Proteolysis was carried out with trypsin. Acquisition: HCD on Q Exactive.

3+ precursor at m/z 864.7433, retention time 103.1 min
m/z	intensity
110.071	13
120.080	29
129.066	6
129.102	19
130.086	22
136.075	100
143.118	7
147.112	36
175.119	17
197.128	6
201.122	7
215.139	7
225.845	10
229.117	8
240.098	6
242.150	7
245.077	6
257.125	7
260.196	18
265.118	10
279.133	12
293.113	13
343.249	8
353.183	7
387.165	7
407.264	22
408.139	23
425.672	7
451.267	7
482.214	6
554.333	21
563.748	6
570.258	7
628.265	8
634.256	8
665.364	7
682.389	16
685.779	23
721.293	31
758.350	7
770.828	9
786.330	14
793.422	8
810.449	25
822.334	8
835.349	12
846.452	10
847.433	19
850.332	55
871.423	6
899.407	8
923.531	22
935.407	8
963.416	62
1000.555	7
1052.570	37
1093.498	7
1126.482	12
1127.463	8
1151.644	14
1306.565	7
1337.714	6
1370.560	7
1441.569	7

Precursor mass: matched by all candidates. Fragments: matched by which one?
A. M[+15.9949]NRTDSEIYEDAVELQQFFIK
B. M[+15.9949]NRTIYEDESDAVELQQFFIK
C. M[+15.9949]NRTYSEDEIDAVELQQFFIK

A, M[+15.9949]NRTDSEIYEDAVELQQFFIK.

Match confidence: high
Peak assignments: immonium Y 136.075; b(8) 963.416; b(7) 850.332; y(8) 1052.570; y(1) 147.112; b(6) 721.293; immonium F 120.080; y(6) 810.449; b(11)^2 685.779; internal-YED 408.139; y(1)-17 130.086; y(7) 923.531; y(3) 407.264; y(4) 554.333; y(1)-18 129.102; y(2) 260.196; y(5) 682.389; b(7)-64 786.330; y(9) 1151.644; internal-YE 293.113; b(14)^2 835.349; b(9) 1126.482; internal-YE-28 265.118; b(13)^2 770.828; y(6)-17 793.422; internal-VE 229.117; b(5) 634.256; a(7) 822.334; b(10)^2 628.265; internal-VE-28 201.122; b(12) 1441.569; b(7)^2 425.672; b(5)-64 570.258; internal-LQ 242.150; internal-QQ 257.125; y(5)-17 665.364; b(18)^2 1093.498; b(11) 1370.560; b(9)^2 563.748; internal-ED 245.077; b(8)^2 482.214; y(11) 1337.714